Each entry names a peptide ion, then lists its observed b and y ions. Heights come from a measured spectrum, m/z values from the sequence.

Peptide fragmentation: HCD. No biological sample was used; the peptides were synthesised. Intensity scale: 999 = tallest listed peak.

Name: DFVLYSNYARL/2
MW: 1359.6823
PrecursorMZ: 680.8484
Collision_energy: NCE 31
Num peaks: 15
132.1019 70 y1
263.1026 999 b2
288.2030 60 y2
359.2401 30 y3
362.1711 699 b3
443.7245 20 y7^2+
475.2551 110 b4
500.2665 20 y8^2+
522.3035 60 y4
636.3464 130 y5
638.3184 20 b5
723.3784 569 y6
886.4418 969 y7
999.5258 659 y8
1098.5942 130 y9

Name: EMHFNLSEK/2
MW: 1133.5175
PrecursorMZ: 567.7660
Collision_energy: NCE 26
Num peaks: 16
147.1128 160 y1
261.0904 30 b2
276.1554 60 y2
363.1874 100 y3
398.1493 160 b3
437.7245 999 y7^2+
476.2715 50 y4
503.2448 210 y8^2+
545.2177 30 b4
590.3144 170 y5
659.2606 30 b5
737.3828 430 y6
772.3447 60 b6
859.3767 40 b7
874.4418 250 y7
988.4193 50 b8

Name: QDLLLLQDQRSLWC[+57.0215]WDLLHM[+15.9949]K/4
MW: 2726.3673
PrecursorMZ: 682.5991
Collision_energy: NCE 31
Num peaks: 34
147.1128 185 y1
244.0928 925 b2
272.6492 37 y4^2+
294.1482 777 y2
329.1913 247 y5^2+
357.1768 876 b3
386.7047 136 y6^2+
431.2071 987 y3
470.2609 308 b4
479.7444 259 y7^2+
544.2912 641 y4
554.2744 37 y12^3+
559.7597 308 y8^2+
583.3450 185 b5
596.9606 345 y13^3+
635.3029 49 y14^3+
652.7994 197 y9^2+
655.8568 99 b11^2+
657.3752 666 y5
677.9891 370 y15^3+
715.6838 925 y16^3+
753.3785 604 y17^3+
772.4022 999 y6
791.0732 185 y18^3+
830.9080 111 y12^2+
894.9373 382 y13^2+
939.5146 37 b8
952.4507 679 y14^2+
958.4815 789 y7
1016.4800 691 y15^2+
1073.0221 469 y16^2+
1118.5122 345 y8
1129.5641 160 y17^2+
1304.5914 99 y9

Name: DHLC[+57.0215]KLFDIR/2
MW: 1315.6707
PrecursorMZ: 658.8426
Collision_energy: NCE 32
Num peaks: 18
175.1190 100 y1
253.0931 569 b2
288.2030 999 y2
366.1772 230 b3
403.2299 30 y3
476.2577 20 y7^2+
526.2078 60 b4
532.7997 30 y8^2+
550.2984 60 y4
601.3292 180 y9^2+
654.3028 50 b5
663.3824 120 y5
767.3868 40 b6
791.4774 110 y6
914.4553 70 b7
951.5081 340 y7
1029.4822 190 b8
1064.5922 300 y8